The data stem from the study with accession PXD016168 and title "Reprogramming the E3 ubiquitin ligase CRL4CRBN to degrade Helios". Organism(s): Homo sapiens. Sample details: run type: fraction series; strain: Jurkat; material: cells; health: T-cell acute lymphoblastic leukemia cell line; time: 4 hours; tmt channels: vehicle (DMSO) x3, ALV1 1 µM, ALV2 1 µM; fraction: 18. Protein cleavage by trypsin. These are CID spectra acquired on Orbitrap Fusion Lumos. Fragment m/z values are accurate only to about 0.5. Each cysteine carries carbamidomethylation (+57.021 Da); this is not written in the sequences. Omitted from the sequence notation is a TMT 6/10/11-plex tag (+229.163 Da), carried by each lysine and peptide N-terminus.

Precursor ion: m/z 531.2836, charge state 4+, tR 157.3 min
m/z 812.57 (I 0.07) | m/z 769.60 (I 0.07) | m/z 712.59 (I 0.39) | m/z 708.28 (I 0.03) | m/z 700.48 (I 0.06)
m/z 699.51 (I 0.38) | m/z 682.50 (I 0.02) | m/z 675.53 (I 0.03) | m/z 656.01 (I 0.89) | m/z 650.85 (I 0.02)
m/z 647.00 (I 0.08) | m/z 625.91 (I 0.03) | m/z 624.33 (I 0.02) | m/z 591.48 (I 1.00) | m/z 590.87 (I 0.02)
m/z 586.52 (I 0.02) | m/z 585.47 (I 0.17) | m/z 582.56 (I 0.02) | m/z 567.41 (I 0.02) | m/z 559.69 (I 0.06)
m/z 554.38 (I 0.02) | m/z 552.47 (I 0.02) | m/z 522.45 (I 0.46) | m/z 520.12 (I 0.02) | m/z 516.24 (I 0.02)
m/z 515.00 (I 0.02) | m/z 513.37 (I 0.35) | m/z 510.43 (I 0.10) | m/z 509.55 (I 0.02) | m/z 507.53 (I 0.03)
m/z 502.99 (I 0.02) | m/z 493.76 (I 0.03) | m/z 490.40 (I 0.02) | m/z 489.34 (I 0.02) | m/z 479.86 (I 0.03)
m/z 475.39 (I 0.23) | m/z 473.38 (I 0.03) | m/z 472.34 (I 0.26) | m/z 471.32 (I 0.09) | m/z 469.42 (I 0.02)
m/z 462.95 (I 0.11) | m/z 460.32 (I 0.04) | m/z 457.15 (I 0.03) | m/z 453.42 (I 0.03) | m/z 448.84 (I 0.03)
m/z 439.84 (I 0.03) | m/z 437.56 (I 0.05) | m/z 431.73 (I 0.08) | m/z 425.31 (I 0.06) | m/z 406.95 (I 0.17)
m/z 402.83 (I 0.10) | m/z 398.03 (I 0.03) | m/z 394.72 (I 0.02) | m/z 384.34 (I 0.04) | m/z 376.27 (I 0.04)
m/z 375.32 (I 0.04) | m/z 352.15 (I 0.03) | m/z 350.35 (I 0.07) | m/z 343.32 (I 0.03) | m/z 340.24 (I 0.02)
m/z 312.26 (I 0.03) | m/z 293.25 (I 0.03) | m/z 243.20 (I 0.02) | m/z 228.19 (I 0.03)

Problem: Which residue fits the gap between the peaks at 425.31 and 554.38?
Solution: The separation is 129.07, consistent with glutamate (E) at residue mass 129.04.

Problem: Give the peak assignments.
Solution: 312.26 [y2]; 425.31 [y3]; 554.38 [y4]; 402.83 [y6^2]; 460.32 [y7^2]; 591.48 [y9^2]; 656.01 [y10^2]; 712.59 [y11^2]; 475.39 [y11^3]; 769.60 [y12^2]; 513.37 [y12^3]; 343.32 [b1]; 472.34 [b2]; 585.47 [b3]; 699.51 [b4]; 812.57 [b5]; 406.95 [b5^2]; 471.32 [b6^2]; 647.00 [y10-18^2]; 567.41 [b3-18]; 473.38 [b2 isotope]; 586.52 [b3 isotope]; 700.48 [b4 isotope]

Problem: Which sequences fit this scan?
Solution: LELNLEDFDIHELHR (prob. 0.99)